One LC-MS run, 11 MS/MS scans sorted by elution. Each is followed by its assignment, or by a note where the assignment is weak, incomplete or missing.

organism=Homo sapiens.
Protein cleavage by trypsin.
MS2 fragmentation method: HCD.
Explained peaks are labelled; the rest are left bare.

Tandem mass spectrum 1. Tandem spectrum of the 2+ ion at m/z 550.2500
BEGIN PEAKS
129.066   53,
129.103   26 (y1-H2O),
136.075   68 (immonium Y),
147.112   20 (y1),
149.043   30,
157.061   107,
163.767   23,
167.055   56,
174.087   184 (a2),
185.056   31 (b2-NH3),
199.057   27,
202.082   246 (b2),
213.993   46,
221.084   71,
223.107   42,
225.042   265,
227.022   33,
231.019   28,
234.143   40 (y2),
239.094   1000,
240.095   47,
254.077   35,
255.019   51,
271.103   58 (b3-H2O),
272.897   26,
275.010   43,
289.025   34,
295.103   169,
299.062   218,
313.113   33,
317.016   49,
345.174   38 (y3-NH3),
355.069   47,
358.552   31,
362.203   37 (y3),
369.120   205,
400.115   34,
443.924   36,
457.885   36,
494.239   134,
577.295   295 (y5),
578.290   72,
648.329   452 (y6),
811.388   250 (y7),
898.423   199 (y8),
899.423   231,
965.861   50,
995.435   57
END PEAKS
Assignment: NSSYASQQSK (fairly high)

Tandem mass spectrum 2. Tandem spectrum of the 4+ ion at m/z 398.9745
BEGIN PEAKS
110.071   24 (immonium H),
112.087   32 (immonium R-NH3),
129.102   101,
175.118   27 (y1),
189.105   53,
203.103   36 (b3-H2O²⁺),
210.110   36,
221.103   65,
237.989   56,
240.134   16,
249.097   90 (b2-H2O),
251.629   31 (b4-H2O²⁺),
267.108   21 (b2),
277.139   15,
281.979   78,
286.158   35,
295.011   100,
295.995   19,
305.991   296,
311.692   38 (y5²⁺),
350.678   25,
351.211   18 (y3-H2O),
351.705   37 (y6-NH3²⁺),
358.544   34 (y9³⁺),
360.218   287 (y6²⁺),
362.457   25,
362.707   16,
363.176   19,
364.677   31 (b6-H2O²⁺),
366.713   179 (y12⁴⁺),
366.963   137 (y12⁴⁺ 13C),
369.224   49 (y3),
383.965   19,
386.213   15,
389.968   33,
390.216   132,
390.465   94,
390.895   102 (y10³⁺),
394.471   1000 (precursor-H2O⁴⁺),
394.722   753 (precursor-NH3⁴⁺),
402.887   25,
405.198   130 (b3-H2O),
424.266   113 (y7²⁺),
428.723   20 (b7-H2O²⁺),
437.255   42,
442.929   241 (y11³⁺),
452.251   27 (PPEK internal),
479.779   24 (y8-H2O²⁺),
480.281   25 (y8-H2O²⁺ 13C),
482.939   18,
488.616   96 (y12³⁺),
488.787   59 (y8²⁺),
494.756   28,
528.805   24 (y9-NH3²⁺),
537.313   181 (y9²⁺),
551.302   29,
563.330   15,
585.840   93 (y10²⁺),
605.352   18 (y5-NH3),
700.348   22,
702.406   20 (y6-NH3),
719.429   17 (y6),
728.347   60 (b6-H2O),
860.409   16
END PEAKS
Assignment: EHRPPEKPPRPPR (high)

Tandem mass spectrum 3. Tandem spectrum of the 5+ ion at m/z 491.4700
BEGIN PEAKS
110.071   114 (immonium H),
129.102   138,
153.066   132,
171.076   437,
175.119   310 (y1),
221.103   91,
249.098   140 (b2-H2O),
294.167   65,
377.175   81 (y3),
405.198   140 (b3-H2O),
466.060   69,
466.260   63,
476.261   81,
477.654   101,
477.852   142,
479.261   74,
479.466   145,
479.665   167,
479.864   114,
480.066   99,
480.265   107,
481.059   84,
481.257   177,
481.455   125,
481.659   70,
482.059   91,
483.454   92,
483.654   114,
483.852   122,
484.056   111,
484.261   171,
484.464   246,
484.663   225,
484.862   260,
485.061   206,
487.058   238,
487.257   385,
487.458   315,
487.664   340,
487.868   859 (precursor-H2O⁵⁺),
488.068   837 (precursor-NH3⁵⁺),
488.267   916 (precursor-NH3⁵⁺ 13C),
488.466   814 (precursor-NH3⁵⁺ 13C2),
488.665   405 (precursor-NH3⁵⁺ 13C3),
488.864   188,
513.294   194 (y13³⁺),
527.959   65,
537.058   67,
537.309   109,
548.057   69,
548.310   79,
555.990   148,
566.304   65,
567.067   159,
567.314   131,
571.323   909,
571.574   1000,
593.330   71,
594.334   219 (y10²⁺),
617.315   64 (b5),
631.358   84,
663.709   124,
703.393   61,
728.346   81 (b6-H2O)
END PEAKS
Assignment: EHRPPEK(+42.01)PPRPPRPLHLSDR (medium); else (+42.01)-EHRPPEKPPRPPRPLHLSDR (very low)
Localization is not certain.

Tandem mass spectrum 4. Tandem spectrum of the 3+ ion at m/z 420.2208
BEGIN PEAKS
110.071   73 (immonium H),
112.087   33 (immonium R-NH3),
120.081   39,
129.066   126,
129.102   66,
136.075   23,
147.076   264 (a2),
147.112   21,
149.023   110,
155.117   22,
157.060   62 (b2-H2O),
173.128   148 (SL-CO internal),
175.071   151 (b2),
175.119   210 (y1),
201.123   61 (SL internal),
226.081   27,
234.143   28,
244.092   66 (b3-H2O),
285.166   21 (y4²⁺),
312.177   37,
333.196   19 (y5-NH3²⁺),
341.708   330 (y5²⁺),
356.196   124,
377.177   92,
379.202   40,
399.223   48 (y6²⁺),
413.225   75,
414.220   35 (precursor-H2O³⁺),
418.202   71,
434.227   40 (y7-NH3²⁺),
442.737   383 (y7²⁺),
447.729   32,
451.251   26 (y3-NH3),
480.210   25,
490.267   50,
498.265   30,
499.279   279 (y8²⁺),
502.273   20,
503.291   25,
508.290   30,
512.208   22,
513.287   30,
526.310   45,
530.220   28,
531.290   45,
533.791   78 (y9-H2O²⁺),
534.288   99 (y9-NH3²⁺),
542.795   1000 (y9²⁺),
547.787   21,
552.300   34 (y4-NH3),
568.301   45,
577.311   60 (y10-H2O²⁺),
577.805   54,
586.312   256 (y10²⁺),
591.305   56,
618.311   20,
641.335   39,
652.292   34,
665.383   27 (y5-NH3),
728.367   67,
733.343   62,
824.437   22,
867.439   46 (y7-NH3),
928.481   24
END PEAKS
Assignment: SSSLSDLTHRR (high)

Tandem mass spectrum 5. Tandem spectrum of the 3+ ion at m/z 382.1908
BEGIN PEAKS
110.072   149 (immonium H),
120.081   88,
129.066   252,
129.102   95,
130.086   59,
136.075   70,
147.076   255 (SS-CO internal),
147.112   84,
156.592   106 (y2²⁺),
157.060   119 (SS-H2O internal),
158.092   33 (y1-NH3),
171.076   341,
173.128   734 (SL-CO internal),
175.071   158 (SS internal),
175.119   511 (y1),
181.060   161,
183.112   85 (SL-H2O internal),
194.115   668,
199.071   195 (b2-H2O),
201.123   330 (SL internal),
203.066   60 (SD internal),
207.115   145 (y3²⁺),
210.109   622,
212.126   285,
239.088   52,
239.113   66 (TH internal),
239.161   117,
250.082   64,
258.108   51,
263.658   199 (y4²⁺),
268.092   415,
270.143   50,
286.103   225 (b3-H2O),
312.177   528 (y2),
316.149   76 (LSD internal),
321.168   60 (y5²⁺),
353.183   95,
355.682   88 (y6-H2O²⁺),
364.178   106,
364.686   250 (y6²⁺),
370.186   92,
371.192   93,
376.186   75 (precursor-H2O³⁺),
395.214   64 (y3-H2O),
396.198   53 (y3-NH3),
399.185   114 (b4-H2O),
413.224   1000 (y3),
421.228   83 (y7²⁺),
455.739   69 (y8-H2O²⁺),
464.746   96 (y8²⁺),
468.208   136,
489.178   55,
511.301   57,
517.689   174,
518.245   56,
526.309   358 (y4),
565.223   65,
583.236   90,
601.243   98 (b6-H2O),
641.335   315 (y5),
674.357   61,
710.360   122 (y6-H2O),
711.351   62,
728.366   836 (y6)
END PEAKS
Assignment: (+42.01)-SSSLSDLTHR (high)

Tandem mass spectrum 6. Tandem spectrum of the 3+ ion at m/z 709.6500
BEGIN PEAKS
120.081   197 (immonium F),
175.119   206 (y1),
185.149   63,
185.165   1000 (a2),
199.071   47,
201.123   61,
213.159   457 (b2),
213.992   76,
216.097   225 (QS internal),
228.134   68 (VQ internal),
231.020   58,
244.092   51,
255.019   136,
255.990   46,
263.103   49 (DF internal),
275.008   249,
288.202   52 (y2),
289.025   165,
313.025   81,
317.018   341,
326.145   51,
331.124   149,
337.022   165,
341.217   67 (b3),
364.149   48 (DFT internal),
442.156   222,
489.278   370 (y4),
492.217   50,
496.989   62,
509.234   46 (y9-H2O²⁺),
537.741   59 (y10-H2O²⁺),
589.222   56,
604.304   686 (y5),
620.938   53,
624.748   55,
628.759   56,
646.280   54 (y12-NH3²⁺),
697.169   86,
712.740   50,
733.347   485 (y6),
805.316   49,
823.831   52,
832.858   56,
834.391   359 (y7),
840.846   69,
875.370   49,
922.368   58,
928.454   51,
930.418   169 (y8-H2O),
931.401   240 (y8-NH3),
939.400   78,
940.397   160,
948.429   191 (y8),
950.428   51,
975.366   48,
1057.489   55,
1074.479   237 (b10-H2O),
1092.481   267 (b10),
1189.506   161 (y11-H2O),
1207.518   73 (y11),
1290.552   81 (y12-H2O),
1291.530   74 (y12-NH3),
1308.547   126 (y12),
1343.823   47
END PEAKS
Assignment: IVQSQ(+0.98)DFTDGSNTEDSNLR (medium); else IVQSQDFTDGSNTEDSNLR at M+1 (very low); else IVQ(+0.98)SQDFTDGSNTEDSNLR (very low)

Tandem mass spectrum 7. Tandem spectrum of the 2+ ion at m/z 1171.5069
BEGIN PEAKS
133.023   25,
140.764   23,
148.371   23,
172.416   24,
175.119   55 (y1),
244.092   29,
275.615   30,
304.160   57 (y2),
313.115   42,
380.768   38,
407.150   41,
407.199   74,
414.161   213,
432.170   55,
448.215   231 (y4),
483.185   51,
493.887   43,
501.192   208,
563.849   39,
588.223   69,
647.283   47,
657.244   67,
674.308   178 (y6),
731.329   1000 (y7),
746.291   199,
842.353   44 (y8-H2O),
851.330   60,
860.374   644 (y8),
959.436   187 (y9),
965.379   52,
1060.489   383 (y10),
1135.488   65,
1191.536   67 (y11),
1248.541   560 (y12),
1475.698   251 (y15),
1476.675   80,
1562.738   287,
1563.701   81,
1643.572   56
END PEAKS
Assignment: (+43.01)-N(+0.98)TSTSSSASGGLGMTVEGPEGSER (fairly high); else (+43.01)-NTSTSSSASGGLGMTVEGPEGSER at M+1 (very low)
The 1 Da shift has two readings: isotope or deamidation.

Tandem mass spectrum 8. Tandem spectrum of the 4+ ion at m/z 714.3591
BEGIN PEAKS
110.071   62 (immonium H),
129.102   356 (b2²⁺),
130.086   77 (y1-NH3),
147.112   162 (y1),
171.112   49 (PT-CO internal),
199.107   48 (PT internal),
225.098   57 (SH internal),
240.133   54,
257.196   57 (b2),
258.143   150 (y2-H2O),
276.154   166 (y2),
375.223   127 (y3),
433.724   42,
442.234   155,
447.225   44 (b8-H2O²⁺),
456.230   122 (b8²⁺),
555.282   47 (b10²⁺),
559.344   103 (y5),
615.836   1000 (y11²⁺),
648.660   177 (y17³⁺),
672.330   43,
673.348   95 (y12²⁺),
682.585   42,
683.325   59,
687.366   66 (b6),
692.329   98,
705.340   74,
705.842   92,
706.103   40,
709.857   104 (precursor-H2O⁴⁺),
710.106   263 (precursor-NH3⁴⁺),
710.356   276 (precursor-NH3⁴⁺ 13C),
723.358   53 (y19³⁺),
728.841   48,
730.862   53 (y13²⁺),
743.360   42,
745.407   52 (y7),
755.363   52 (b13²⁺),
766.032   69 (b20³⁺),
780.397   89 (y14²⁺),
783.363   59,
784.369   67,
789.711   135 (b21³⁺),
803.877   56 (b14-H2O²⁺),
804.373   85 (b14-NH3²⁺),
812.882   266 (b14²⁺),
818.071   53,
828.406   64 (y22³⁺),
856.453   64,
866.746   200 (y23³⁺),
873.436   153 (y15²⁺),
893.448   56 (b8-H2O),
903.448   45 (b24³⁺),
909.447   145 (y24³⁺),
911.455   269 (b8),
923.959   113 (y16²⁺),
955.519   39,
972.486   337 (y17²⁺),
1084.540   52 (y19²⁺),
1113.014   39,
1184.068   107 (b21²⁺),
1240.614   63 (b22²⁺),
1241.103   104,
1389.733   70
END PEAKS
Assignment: KKDSVESHPTWVDDTRIDADAIVEK (high)

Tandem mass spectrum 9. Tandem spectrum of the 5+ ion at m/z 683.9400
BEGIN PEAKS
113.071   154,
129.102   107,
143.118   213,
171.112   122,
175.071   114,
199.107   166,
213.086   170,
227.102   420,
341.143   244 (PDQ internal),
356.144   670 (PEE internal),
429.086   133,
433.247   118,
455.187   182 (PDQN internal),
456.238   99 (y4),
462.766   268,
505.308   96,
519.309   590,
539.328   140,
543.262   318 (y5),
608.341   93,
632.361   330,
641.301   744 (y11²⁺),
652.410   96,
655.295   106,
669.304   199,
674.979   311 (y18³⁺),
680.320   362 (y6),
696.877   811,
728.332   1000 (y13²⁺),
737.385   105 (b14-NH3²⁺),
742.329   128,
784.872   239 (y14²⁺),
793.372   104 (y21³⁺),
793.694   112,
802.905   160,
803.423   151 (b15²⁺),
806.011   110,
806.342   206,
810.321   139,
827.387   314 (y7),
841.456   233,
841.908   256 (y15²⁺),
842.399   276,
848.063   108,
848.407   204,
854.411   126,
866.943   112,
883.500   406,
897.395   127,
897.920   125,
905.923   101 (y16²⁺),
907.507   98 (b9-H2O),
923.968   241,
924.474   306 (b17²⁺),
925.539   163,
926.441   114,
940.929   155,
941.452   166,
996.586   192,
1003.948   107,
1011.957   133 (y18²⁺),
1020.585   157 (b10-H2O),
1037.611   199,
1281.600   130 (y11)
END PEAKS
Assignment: (+42.01)-ARPTILSSGLPEEPDQNLSSPEEVFHSGHSR (fairly high)

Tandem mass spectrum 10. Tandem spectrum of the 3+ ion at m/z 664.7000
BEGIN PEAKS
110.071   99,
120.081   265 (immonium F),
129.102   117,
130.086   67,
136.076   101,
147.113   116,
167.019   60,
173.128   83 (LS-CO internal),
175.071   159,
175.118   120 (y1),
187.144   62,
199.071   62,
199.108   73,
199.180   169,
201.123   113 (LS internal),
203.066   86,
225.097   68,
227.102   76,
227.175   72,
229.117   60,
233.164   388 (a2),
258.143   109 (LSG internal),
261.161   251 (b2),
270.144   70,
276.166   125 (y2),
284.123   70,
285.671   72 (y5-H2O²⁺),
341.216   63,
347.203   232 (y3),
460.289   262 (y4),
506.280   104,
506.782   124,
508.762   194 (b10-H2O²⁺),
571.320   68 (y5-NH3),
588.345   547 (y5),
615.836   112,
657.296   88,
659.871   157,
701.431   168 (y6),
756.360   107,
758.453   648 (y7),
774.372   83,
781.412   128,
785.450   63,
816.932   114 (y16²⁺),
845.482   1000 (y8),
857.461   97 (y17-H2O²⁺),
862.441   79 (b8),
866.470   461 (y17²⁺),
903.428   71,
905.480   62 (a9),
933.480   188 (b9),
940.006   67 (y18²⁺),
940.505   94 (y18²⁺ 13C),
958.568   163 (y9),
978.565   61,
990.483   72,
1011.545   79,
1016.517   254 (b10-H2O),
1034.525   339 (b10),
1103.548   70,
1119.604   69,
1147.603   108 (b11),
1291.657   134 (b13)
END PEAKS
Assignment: LFVSRDGSATLSGIQLATR (high)

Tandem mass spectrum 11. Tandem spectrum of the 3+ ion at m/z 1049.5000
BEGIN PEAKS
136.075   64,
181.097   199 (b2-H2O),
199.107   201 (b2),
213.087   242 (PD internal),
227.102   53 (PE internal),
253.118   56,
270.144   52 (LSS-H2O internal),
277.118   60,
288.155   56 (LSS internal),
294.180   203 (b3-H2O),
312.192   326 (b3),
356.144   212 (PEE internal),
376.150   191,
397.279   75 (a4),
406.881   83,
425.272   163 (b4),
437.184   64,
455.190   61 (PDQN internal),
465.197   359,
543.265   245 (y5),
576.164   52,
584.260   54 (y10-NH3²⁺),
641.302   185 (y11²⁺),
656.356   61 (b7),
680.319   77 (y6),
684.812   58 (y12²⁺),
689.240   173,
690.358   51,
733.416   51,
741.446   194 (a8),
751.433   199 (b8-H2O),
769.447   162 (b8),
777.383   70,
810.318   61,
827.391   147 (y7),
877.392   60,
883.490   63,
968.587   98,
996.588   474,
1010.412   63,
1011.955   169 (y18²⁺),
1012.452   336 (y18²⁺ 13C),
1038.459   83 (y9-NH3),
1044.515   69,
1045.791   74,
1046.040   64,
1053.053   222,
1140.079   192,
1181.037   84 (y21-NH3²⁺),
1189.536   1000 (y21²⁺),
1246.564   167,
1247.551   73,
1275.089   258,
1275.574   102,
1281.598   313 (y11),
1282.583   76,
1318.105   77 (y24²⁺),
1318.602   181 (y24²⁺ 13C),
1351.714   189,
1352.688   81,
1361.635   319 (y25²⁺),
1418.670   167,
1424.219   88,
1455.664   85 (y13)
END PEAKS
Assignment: PTILSSGLPEEPDQNLSSPEEVFHSGHSR (fairly high)